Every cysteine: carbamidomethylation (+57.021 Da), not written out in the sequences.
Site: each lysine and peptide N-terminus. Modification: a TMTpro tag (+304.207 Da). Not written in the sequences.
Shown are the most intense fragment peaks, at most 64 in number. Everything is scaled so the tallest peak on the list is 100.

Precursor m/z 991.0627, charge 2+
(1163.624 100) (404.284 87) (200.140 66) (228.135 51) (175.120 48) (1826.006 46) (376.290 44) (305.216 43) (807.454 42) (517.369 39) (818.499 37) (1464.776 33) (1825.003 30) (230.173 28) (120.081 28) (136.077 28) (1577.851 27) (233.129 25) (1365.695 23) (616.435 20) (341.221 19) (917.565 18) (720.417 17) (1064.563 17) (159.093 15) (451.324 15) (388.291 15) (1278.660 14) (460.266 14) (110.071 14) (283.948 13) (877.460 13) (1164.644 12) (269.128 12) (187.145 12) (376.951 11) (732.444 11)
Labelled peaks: 175.120 (y1); 460.266 (y3); 720.417 (y5); 807.454 (y6); 1064.563 (y8); 1163.624 (y9); 1278.660 (y10); 1365.695 (y11); 1464.776 (y12); 1577.851 (y13); 404.284 (b1); 517.369 (b2); 616.435 (b3); 818.499 (b5); 917.565 (b6); 376.290 (a1); 200.140 (internal-VQ-CO); 228.135 (internal-VQ); 120.081 (immonium F); 159.093 (immonium W); 305.216 (cleaved tag)
Leading candidate: VIVSDVQESFIWVR
Reliability: almost certain
Modifications: only the fixed ones | Molecular formula: C86[13C]7H146N20[15N]2O25 | Precursor mass error: +5.2 ppm | Intensity explained: 72% | Backbone bonds with an ion: 10 of 13 | Residues the ladder does not order: Q7-E8, F10-I11, W12-V13

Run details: Sample organism: Mus musculus. The sample: material: medial prefrontal cortex. Enzymatic digestion was performed using trypsin. Instrument: Orbitrap Fusion Lumos.